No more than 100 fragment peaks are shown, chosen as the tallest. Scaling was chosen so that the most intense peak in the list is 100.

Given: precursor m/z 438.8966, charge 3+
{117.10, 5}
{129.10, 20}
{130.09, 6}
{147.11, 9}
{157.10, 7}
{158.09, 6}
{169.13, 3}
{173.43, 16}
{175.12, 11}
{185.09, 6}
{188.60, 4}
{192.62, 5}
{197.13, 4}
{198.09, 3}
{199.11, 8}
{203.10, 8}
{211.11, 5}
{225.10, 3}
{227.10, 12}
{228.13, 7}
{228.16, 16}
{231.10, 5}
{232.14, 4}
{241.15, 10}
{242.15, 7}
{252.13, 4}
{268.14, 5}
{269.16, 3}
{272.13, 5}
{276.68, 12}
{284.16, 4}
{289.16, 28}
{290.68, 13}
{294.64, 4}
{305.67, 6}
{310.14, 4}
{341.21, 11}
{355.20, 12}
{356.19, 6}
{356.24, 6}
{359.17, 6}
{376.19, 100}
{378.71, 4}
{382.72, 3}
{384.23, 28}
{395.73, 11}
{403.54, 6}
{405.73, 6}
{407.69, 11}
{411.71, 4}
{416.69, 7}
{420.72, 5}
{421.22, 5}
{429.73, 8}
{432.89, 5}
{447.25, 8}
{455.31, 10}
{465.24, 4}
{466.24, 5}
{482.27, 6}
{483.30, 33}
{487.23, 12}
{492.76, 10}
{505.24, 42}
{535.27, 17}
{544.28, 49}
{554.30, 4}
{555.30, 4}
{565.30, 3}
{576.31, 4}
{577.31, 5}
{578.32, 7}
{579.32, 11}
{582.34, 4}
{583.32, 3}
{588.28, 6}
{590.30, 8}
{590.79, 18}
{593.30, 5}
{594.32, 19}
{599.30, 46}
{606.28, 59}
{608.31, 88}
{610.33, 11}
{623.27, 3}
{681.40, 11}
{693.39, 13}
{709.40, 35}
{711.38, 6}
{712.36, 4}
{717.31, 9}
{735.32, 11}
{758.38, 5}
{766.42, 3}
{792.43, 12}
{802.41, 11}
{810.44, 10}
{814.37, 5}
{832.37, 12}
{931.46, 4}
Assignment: VQRVPETESGGR 99%
Elemental formula: C53H91N19O20 | Theoretical neutral mass: 1313.6688 Da | Mass error: -0.6 ppm | Matched intensity: 67% | Bonds covered: 11 of 11
Peak annotations: 158.09: y1-NH3; 169.13: internal VP-CO; 175.12: y1; 188.60: y4²⁺; 192.62: b3²⁺; 197.13: internal VP; 199.11: internal PE-CO; 203.10: internal ET-CO; 211.11: b2-NH3; 227.10: internal PE; 228.13: b2; 231.10: internal ET; 232.14: y2; 242.15: b4²⁺; 272.13: y3-NH3; 289.16: y3; 290.68: b5²⁺; 294.64: y6-H2O²⁺; 355.20: b6²⁺; 356.24: a3; 359.17: y4-NH3; 376.19: y4; 384.23: b3; 405.73: b7²⁺; 407.69: y8-H2O²⁺; 416.69: y8²⁺; 432.89: precursor-H2O³⁺; 455.31: a4; 482.27: internal RVPE; 483.30: b4; 487.23: y5-H2O; 505.24: y5; 535.27: y10-H2O²⁺; 544.28: y10²⁺; 588.28: y6-H2O; 599.30: y11-H2O²⁺; 606.28: y6; 608.31: y11²⁺; 681.40: a6; 709.40: b6; 717.31: y7-H2O; 735.32: y7; 792.43: b7-H2O; 810.44: b7; 814.37: y8-H2O; 832.37: y8

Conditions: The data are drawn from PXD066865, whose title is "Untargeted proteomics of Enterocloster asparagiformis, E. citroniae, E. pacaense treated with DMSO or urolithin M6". The sample: material: cell lysate; treatment: vehicle (DMSO); time: 4 h. The peptides come from proteins digested with trypsin. Instrument = Orbitrap Fusion.